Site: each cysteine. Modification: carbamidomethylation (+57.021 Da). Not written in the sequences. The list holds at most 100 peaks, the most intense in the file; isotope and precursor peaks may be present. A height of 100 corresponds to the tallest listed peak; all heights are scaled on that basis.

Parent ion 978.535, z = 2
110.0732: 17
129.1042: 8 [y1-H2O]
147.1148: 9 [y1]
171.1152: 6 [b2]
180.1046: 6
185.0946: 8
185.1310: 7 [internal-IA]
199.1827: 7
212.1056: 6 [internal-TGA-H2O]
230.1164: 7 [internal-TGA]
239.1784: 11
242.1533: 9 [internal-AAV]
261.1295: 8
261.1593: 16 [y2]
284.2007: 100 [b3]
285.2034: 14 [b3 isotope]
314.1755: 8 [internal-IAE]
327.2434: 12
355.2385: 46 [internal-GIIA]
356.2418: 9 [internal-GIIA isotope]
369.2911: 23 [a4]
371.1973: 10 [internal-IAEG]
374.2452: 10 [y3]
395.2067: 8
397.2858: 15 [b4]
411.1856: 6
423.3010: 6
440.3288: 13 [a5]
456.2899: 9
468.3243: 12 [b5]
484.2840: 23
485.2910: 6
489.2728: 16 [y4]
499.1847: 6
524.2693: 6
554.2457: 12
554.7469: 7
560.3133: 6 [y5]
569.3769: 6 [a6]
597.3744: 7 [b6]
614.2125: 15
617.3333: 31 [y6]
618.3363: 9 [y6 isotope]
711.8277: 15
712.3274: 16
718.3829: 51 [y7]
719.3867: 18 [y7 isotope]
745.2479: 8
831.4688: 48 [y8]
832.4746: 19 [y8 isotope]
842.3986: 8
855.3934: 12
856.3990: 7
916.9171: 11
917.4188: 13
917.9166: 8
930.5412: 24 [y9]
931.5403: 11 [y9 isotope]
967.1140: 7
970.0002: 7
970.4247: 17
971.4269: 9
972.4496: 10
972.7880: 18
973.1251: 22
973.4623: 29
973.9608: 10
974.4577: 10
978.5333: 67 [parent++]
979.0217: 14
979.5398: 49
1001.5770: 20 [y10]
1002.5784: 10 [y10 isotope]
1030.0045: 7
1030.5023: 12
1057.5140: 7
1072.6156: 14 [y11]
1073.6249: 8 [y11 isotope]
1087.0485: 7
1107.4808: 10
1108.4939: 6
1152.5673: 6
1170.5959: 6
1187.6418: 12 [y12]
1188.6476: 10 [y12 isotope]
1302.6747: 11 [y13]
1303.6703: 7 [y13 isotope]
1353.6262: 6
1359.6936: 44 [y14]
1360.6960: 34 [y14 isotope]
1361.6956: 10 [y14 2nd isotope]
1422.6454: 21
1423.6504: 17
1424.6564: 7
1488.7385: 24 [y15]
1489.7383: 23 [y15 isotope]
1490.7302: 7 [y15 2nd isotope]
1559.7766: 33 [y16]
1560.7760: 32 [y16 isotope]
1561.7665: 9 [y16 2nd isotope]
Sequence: LGIIAEGDDAAVITGADLNK (99%)
Mods: none
Molecular formula: C84H142N22O31
Calculated monoisotopic mass: 1955.0211 Da
Share of listed intensity explained: 62%
Backbone bonds with an ion: 18 of 19
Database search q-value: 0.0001
Residues the ladder does not order: L1-G2

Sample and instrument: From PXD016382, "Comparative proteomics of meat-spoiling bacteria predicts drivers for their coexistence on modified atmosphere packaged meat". Sample details: material: bacterial cells; medium: meat simulation medium; time: exponential growth phase. Proteolysis was carried out with trypsin. Fragment spectra were generated by HCD and measured on Q Exactive HF-X.